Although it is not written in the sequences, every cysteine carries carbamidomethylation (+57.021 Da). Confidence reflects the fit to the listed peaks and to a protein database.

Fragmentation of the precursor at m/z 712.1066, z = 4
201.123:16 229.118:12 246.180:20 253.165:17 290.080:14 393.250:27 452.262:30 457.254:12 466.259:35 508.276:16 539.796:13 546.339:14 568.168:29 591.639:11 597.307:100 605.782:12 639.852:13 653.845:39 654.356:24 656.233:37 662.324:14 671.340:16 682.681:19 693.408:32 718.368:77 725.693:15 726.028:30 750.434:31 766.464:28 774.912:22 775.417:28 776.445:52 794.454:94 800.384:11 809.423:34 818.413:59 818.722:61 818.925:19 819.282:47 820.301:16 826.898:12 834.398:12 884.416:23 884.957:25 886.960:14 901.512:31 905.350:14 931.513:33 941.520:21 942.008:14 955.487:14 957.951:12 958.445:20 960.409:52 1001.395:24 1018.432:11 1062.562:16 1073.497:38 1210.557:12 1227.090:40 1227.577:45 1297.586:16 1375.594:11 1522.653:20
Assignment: LRLYFTHFDLELSHLCEYDFVK [99%]
PTMs: only the fixed ones; Share of listed intensity explained: 65%; Bonds covered: 17 of 21; Source protein: Mannan-binding lectin serine protease 2 (MASP2, O00187); Residues: 57-78; Species: Homo sapiens; Order taken from the database: L1-Y4, V21-K22
Assigned peaks: LS internal = 201.123; DL internal = 229.118; y2 = 246.180; b2-NH3 = 253.165; CE internal = 290.080; y3 = 393.250; b7-H2O^2+ = 457.254; b7^2+ = 466.259; y4 = 508.276; b8^2+ = 539.796; b4 = 546.339; CEYD internal = 568.168; b14^3+ = 591.639; b9^2+ = 597.307; y9^2+ = 605.782; b10^2+ = 653.845; y5 = 671.340; b16^3+ = 682.681; b5 = 693.408; b11^2+ = 718.368; b17^3+ = 725.693; b17^3+ 13C = 726.028; a6 = 766.464; b12^2+ = 774.912; b12^2+ 13C = 775.417; b6-H2O = 776.445; b6 = 794.454; y6 = 800.384; b13-H2O^2+ = 809.423; y13^2+ = 826.898; y14^2+ = 884.416; b14^2+ = 886.960; b7 = 931.513; y15^2+ = 957.951; y15^2+ 13C = 958.445; y7 = 960.409; y8 = 1073.497; y9 = 1210.557; b19^2+ = 1227.090; y10 = 1297.586

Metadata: This one is from Homo sapiens. Digestion of the proteins employed trypsin. Peptide fragmentation: HCD.